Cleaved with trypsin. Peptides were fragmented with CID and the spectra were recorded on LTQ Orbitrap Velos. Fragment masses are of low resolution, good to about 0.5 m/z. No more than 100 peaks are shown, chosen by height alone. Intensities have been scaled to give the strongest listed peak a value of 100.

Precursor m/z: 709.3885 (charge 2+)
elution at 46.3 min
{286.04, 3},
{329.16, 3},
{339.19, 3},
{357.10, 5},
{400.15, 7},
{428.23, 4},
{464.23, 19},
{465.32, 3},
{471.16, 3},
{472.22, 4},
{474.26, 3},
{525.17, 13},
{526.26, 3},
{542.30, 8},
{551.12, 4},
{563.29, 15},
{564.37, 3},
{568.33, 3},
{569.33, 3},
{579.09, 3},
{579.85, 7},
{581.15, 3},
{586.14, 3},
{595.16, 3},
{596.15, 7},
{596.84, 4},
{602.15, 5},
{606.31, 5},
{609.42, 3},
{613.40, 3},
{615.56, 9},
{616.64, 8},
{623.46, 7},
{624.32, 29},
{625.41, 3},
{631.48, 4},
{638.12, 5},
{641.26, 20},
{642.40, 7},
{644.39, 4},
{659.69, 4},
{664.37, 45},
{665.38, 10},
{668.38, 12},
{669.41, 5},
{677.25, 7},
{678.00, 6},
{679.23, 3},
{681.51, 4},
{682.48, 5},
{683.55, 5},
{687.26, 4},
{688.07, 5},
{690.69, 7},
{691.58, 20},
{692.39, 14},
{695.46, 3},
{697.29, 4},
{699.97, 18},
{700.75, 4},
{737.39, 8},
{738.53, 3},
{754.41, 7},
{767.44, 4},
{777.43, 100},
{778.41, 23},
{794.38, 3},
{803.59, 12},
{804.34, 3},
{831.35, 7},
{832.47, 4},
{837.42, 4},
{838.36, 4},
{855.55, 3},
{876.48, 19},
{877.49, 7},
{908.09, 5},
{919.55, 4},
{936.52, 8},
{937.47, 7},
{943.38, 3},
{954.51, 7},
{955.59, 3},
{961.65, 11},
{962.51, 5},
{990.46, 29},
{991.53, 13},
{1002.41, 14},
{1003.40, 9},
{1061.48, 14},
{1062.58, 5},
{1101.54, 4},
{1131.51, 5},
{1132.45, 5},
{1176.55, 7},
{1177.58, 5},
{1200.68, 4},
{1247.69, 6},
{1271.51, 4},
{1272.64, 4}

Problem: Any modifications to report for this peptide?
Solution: Yes. Modification list: oxidation on M11.

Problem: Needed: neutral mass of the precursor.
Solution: Take the m/z, subtract 1.00728, multiply what remains by 2, and you get 1416.762 Da.

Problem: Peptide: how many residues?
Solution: 14 residues.

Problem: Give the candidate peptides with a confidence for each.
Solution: VAADANVITVM(ox)VAK
Certainty: confident, 99%

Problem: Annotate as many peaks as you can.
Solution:
329.16  a4
339.19  b4-18
357.10  b4
400.15  a5
428.23  b5
464.23  y4
465.32  y4 isotope
525.17  b6-17
526.26  b6-17 isotope
542.30  b6
563.29  y5
564.37  y5 isotope
624.32  y12^2+ or b7-17
641.26  b7
642.40  b7 isotope
664.37  y6
665.38  y6 isotope
737.39  b8-17
738.53  b8-17 isotope
754.41  b8
777.43  y7
778.41  y7 isotope
837.42  b9-18
855.55  b9
876.48  y8
877.49  y8 isotope
936.52  b10-18
954.51  b10
955.59  b10 isotope
990.46  y9
991.53  y9 isotope
1061.48  y10
1062.58  y10 isotope
1101.54  b11
1176.55  y11
1177.58  y11 isotope
1200.68  b12
1247.69  y12

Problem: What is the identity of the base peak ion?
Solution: m/z 777.43 represents y7, namely the last 7 residues (ITVMVAK), charge 1+.

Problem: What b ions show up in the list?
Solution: b4, b5, b6, b7, b8, b9, b10, b11 and b12.